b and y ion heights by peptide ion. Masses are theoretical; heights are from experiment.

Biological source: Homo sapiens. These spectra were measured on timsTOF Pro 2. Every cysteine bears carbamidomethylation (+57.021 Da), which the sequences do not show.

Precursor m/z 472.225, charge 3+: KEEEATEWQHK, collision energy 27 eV
x = 258.1448 | i = 0.41 | assignment = b(2); x = 284.1717 | i = 0.51 | assignment = y(2); x = 344.6610 | i = 0.26 | assignment = b(6)++; x = 387.1874 | i = 0.34 | assignment = b(3); x = 412.2303 | i = 0.42 | assignment = y(3);
x = 414.7036 | i = 0.33 | assignment = y(6)++; x = 516.2300 | i = 0.48 | assignment = b(4); x = 579.2647 | i = 0.31 | assignment = y(9)++; x = 587.2672 | i = 0.35 | assignment = b(5); x = 598.3096 | i = 1.00 | assignment = y(4);
x = 634.7808 | i = 0.13 | assignment = b(10)++; x = 688.3148 | i = 0.15 | assignment = b(6); x = 727.3522 | i = 0.36 | assignment = y(5); x = 817.3574 | i = 0.16 | assignment = b(7); x = 828.3999 | i = 0.14 | assignment = y(6);
x = 899.4370 | i = 0.12 | assignment = y(7); x = 1028.4796 | i = 0.06 | assignment = y(8); x = 1131.4952 | i = 0.06 | assignment = b(9)

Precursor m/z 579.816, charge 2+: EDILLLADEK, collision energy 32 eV
x = 245.0768 | i = 0.51 | assignment = b(2); x = 358.1609 | i = 0.27 | assignment = b(3); x = 391.1823 | i = 0.29 | assignment = y(3); x = 462.2195 | i = 0.42 | assignment = y(4); x = 575.3035 | i = 0.68 | assignment = y(5);
x = 584.3290 | i = 0.53 | assignment = b(5); x = 688.3876 | i = 1.00 | assignment = y(6); x = 801.4716 | i = 0.43 | assignment = y(7)

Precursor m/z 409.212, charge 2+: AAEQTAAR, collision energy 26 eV
x = 246.1561 | i = 0.67 | assignment = y(2); x = 272.1241 | i = 0.28 | assignment = b(3); x = 317.1932 | i = 0.47 | assignment = y(3); x = 418.2408 | i = 1.00 | assignment = y(4); x = 501.2303 | i = 0.47 | assignment = b(5);
x = 546.2994 | i = 0.79 | assignment = y(5); x = 675.3420 | i = 0.93 | assignment = y(6); x = 746.3792 | i = 0.52 | assignment = y(7)

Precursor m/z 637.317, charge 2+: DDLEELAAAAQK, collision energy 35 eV
x = 231.0612 | i = 0.19 | assignment = b(2); x = 275.1714 | i = 0.10 | assignment = y(2); x = 344.1452 | i = 0.17 | assignment = b(3); x = 346.2085 | i = 0.29 | assignment = y(3); x = 417.2456 | i = 0.18 | assignment = y(4);
x = 473.1878 | i = 0.35 | assignment = b(4); x = 488.2827 | i = 0.21 | assignment = y(5); x = 559.3198 | i = 1.00 | assignment = y(6); x = 602.2304 | i = 0.38 | assignment = b(5); x = 672.4039 | i = 0.38 | assignment = y(7);
x = 715.3145 | i = 0.20 | assignment = b(6); x = 786.3516 | i = 0.04 | assignment = b(7); x = 801.4465 | i = 0.66 | assignment = y(8); x = 857.3887 | i = 0.11 | assignment = b(8); x = 930.4891 | i = 0.14 | assignment = y(9);
x = 1043.5731 | i = 0.14 | assignment = y(10)

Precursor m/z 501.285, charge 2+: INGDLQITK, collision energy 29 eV
x = 228.1343 | i = 0.35 | assignment = b(2); x = 248.1605 | i = 0.54 | assignment = y(2); x = 285.1557 | i = 0.67 | assignment = b(3); x = 361.2445 | i = 1.00 | assignment = y(3); x = 400.1827 | i = 0.80 | assignment = b(4);
x = 489.3031 | i = 0.57 | assignment = y(4); x = 513.2667 | i = 0.64 | assignment = b(5); x = 602.3872 | i = 0.73 | assignment = y(5); x = 641.3253 | i = 0.29 | assignment = b(6); x = 717.4141 | i = 0.50 | assignment = y(6);
x = 774.4356 | i = 0.56 | assignment = y(7); x = 855.4570 | i = 0.51 | assignment = b(8); x = 888.4785 | i = 0.55 | assignment = y(8)

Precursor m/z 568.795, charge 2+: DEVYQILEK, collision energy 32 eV
x = 245.0768 | i = 0.33 | assignment = b(2); x = 276.1554 | i = 0.22 | assignment = y(2); x = 344.1452 | i = 0.19 | assignment = b(3); x = 389.2395 | i = 0.53 | assignment = y(3); x = 502.3235 | i = 0.50 | assignment = y(4);
x = 507.2086 | i = 0.04 | assignment = b(4); x = 630.3821 | i = 0.76 | assignment = y(5); x = 635.2672 | i = 0.18 | assignment = b(5); x = 748.3512 | i = 0.05 | assignment = b(6); x = 793.4454 | i = 1.00 | assignment = y(6);
x = 892.5139 | i = 0.21 | assignment = y(7)

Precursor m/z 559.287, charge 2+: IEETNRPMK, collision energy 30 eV
x = 243.1339 | i = 0.88 | assignment = b(2); x = 278.1533 | i = 0.34 | assignment = y(2); x = 372.1765 | i = 0.51 | assignment = b(3); x = 375.2061 | i = 0.71 | assignment = y(3); x = 473.2242 | i = 0.34 | assignment = b(4);
x = 531.3072 | i = 0.65 | assignment = y(4); x = 645.3501 | i = 1.00 | assignment = y(5); x = 743.3682 | i = 0.40 | assignment = b(6); x = 746.3978 | i = 0.63 | assignment = y(6); x = 875.4404 | i = 0.95 | assignment = y(7);
x = 971.4615 | i = 0.45 | assignment = b(8); x = 1004.4830 | i = 0.86 | assignment = y(8)

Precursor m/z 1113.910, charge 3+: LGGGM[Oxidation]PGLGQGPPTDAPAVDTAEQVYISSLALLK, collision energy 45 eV
x = 228.1343 | i = 0.30 | assignment = b(3); x = 260.1969 | i = 1.00 | assignment = y(2); x = 432.1911 | i = 0.25 | assignment = b(5); x = 444.3181 | i = 0.50 | assignment = y(4); x = 529.2439 | i = 0.64 | assignment = b(6);
x = 586.2654 | i = 0.40 | assignment = b(7); x = 617.8739 | i = 0.70 | assignment = y(11)++; x = 644.4341 | i = 0.46 | assignment = y(6); x = 682.3952 | i = 0.76 | assignment = y(12)++; x = 699.3494 | i = 0.14 | assignment = b(8);
x = 717.9138 | i = 0.66 | assignment = y(13)++; x = 731.4662 | i = 0.76 | assignment = y(7); x = 756.3709 | i = 0.14 | assignment = b(9); x = 844.5502 | i = 0.15 | assignment = y(8); x = 875.4853 | i = 0.46 | assignment = y(16)++;
x = 884.4294 | i = 0.69 | assignment = b(10); x = 941.4509 | i = 0.48 | assignment = b(11); x = 959.5302 | i = 0.66 | assignment = y(18)++; x = 995.0488 | i = 0.45 | assignment = y(19)++; x = 1007.6136 | i = 0.69 | assignment = y(9);
x = 1038.5037 | i = 0.27 | assignment = b(12); x = 1052.5623 | i = 0.29 | assignment = y(20)++; x = 1106.6820 | i = 0.60 | assignment = y(10); x = 1200.1389 | i = 0.44 | assignment = y(23)++; x = 1351.6311 | i = 0.27 | assignment = b(15)

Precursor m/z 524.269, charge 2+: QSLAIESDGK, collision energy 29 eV
x = 204.1343 | i = 0.34 | assignment = y(2); x = 216.0979 | i = 0.81 | assignment = b(2); x = 319.1612 | i = 0.50 | assignment = y(3); x = 329.1819 | i = 0.40 | assignment = b(3); x = 400.2191 | i = 0.09 | assignment = b(4);
x = 406.1932 | i = 0.46 | assignment = y(4); x = 513.3031 | i = 0.20 | assignment = b(5); x = 535.2358 | i = 0.60 | assignment = y(5); x = 648.3199 | i = 0.98 | assignment = y(6); x = 719.3570 | i = 1.00 | assignment = y(7);
x = 832.4411 | i = 0.65 | assignment = y(8); x = 919.4731 | i = 0.18 | assignment = y(9)

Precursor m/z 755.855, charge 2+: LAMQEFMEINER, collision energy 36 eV
x = 304.1616 | i = 0.76 | assignment = y(2); x = 316.1689 | i = 0.47 | assignment = b(3); x = 418.2045 | i = 0.40 | assignment = y(3); x = 444.2275 | i = 0.08 | assignment = b(4); x = 531.2885 | i = 0.45 | assignment = y(4);
x = 573.2701 | i = 0.22 | assignment = b(5); x = 660.3311 | i = 1.00 | assignment = y(5); x = 720.3385 | i = 0.20 | assignment = b(6); x = 791.3716 | i = 0.46 | assignment = y(6); x = 851.3790 | i = 0.08 | assignment = b(7);
x = 938.4400 | i = 0.33 | assignment = y(7); x = 1067.4827 | i = 0.42 | assignment = y(8); x = 1195.5413 | i = 0.19 | assignment = y(9)